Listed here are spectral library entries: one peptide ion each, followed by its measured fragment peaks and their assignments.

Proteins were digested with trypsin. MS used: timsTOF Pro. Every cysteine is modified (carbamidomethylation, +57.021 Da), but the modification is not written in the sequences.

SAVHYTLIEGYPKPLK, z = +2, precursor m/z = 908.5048
357.2477 2 y(3)
395.2016 2 b(4)
558.2661 3 b(5)
582.3945 3 y(5)
659.3120 2 b(6)
754.3866 1 b(7)-H2O
772.3954 2 b(7)
802.4791 2 y(7)
885.4801 2 b(8)
931.5219 2 y(8)
1014.5213 2 b(9)
1044.6057 2 y(9)
1157.6869 1 y(10)
1234.6079 2 b(11)
1258.7378 2 y(11)
1421.8016 1 y(12)
1558.8595 7 y(13)
1657.9293 2 y(14)
1669.8883 1 b(15)
1687.9023 1
1797.9858 4
1815.9974 100 precursor
Assignment confidence: confident, 99%

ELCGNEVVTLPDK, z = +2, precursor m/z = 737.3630
215.1356 12 a(2)
243.1313 6 b(2)
262.1414 6 y(2)
282.1810 3
294.1364 4
301.1117 8 internal GNE
332.1026 7 internal CGN
351.1572 5
357.1559 5
359.0400 3
359.1905 100 y(3)
365.1402 3
385.1504 9 b(3)-H2O
403.1691 4 b(3)
408.1364 3
433.1469 8
443.1292 4
443.1787 9
443.1978 4
444.1155 5
461.1407 17 internal CGNE
466.1896 5
472.2754 32 y(4)
499.2498 7
507.2646 6
511.1980 11
515.1881 7
525.2639 5
526.2819 3
527.2135 5
532.2152 6
533.7802 4
539.2006 4
543.1842 4
556.2111 11 b(5)-H2O
560.2102 16
565.2609 4
573.3243 62 y(5)
582.2854 5
600.2910 6
607.7925 4 y(11)-NH3++
608.2960 15
614.8006 5
630.7847 3
640.2400 6
643.2599 5
645.2930 6
652.2757 3
656.3116 4
659.2919 3
661.2964 3
672.3904 58 y(6)
672.8372 10 y(12)++
673.8596 4
685.2564 62 b(6)-H2O
695.3583 12
702.3977 3
703.2699 17 b(6)
705.3110 5
706.3877 15
713.3837 8
714.8929 3
719.3548 4
719.8532 8
742.3134 6
743.3063 5
760.3193 8
764.8109 4
765.3551 8
767.3035 4
771.4578 30 y(7)
775.4343 4
781.4427 6
784.3284 9 b(7)-H2O
784.3486 5
785.3074 14 b(7)-NH3
802.3288 14 b(7)
806.3475 4
855.4055 12
867.4014 4
871.4169 3
883.3873 6 b(8)-H2O
900.4970 26 y(8)
902.4733 9
976.4800 3
984.4446 5 b(9)-H2O
989.5778 5
997.5144 5 y(9)-NH3
1014.5430 17 y(9)
1065.5259 4
1071.5654 57 y(10)
1087.6246 10
1111.4935 8
1231.5911 54
1231.6006 15 y(11)
1345.6802 17
1429.6105 5
1455.6562 10
1472.6768 33
1472.7393 32
Assignment confidence: confident, 99%